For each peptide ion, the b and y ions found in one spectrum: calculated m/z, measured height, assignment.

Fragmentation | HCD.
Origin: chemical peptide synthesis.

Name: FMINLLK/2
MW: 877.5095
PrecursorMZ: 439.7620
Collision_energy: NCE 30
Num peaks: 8
147.113 12 y1
260.197 21 y2
279.116 16 b2
373.281 12 y3
487.324 23 y4
506.243 3 b4
600.408 100 y5
731.448 53 y6

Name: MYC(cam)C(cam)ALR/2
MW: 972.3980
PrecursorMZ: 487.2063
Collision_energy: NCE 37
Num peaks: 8
175.119 29 y1
288.203 8 y2
295.111 5 b2
340.154 4 y5^2
359.240 14 y3
519.271 36 y4
679.301 100 y5
842.365 44 y6

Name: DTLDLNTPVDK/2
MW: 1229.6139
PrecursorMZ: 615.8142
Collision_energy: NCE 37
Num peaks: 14
147.113 13 y1
217.082 43 b2
262.140 37 y2
330.166 11 b3
361.208 5 y3
445.193 11 b4
451.235 1 y8^2
458.261 100 y4
558.277 1 b5
559.309 21 y5
673.352 22 y6
786.436 26 y7
901.463 40 y8
1014.547 10 y9

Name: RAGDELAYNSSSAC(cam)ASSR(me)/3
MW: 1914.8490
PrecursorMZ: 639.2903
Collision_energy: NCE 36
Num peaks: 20
189.135 15 y1
276.167 7 y2
297.637 7 y5^2
357.182 2 b7^2
363.199 14 y3
400.194 17 b4
434.236 25 y4
438.714 1 b8^2
529.237 36 b5
539.252 3 b10^2
594.266 52 y5
642.321 37 b6
665.304 37 y6
713.358 100 b7
752.336 47 y7
839.368 27 y8
876.421 34 b8
926.400 28 y9
990.464 11 b9
1040.443 14 y10

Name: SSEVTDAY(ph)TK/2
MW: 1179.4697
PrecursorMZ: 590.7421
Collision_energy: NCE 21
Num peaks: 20
147.113 2 y1
175.071 15 b2
248.160 6 y2
304.114 40 b3
389.655 4 y6^2
403.182 40 b4
439.189 1 y7^2
491.190 11 y3
503.710 21 y8^2
504.230 15 b5
547.226 7 y9^2
562.227 12 y4
619.257 4 b6
677.254 31 y5
690.294 3 b7
778.302 100 y6
877.370 37 y7
933.324 2 b8
1006.413 13 y8
1034.371 1 b9

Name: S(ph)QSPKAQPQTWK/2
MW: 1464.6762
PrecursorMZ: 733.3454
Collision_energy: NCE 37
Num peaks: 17
147.113 31 y1
296.064 7 b2
333.192 51 y2
383.096 5 b3
434.240 33 y3
493.775 10 y8^2
542.301 26 y9^2
562.298 6 y4
585.817 13 y10^2
659.351 100 y5
787.410 9 y6
807.340 5 b7
858.447 44 y7
986.542 14 y8
1083.595 45 y9
1133.499 2 b10
1170.627 8 y10

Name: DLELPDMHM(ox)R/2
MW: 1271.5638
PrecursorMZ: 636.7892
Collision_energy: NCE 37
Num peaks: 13
175.119 15 y1
229.118 100 b2
322.154 5 y2
353.144 1 y5^2
358.161 42 b3
401.670 24 y6^2
458.212 1 y7^2
459.213 5 y3
590.254 13 y4
705.281 7 y5
802.333 33 y6
915.418 6 y7
1044.460 2 y8

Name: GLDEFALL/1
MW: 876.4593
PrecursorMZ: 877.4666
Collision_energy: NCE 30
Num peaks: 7
171.113 30 b2
245.186 20 y2
286.140 100 b3
415.182 51 b4
562.251 28 b5
633.288 79 b6
746.372 17 b7

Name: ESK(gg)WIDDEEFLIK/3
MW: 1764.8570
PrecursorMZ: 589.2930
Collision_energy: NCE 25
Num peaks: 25
147.113 17 y1
217.082 4 b2
260.197 12 y2
373.281 7 y3
379.695 2 b5^2
437.209 2 b6^2
447.234 7 y7^2
459.220 3 b3
504.748 7 y8^2
520.349 18 y4
561.290 7 y9^2
645.299 6 b4
649.392 30 y5
654.330 3 y10^2
697.299 1 b10^2
758.383 4 b5
775.398 9 y11^2
778.435 25 y6
818.914 6 y12^2
873.410 1 b6
893.461 48 y7
988.437 1 b7
1008.488 100 y8
1117.480 1 b8
1121.573 7 y9

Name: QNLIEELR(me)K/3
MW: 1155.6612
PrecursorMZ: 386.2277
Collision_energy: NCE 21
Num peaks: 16
147.113 2 y1
215.660 6 y3^2
243.109 4 b2
280.182 15 y4^2
317.230 3 y2
344.703 100 y5^2
356.193 3 b3
401.245 90 y6^2
430.314 10 y3
457.787 63 y7^2
469.277 1 b4
505.785 3 b8^2
514.809 23 y8^2
559.356 17 y4
688.399 24 y5
801.483 4 y6

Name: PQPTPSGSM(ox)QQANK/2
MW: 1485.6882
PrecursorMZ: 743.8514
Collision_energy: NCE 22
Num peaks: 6
226.119 83 b2
424.219 17 b4
631.296 100 y12^2
735.345 33 y6
1063.484 25 y10
1261.584 83 y12